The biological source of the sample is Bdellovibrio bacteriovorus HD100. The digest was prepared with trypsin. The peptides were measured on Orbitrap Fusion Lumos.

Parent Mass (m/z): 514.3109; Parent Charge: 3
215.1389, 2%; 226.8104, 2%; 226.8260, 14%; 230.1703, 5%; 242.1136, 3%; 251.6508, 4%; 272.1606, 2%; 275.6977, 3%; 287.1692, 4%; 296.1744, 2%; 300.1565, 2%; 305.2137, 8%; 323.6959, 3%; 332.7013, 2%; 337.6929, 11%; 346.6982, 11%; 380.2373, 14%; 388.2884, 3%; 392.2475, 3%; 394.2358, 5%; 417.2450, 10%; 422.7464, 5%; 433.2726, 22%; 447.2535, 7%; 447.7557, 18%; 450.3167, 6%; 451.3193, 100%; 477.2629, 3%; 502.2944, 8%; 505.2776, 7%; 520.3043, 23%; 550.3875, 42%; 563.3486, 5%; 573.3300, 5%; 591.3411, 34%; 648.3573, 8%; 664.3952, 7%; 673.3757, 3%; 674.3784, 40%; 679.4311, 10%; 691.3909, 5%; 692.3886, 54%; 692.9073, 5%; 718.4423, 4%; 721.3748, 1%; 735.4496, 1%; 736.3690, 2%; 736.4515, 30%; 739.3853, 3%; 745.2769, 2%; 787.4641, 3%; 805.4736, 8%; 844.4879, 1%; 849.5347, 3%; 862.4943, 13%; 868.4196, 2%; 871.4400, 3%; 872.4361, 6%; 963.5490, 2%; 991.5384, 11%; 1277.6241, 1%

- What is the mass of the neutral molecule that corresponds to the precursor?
  By the relation M = (m/z − 1.00728) × 3, M is 1539.911 Da.

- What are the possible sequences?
  [TMTpro]-QSATLGEVK[TMTpro]
Certainty: confident

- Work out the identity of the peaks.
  {"451.3193": "y1", "692.3886": "b4", "550.3875": "y2", "674.3784": "b4-H2O", "591.3411": "b3", "736.4515": "y4", "520.3043": "b2", "433.2726": "b1", "862.4943": "b6", "991.5384": "b7", "679.4311": "y3", "805.4736": "b5", "502.2944": "b2-H2O", "305.2137": "cleaved tag", "664.3952": "a4", "563.3486": "a3", "573.3300": "b3-H2O", "718.4423": "y4-H2O", "787.4641": "b5-H2O", "275.6977": "y2++", "849.5347": "y5", "300.1565": "LGE internal", "215.1389": "TL internal", "272.1606": "TLG internal", "844.4879": "b6-H2O"}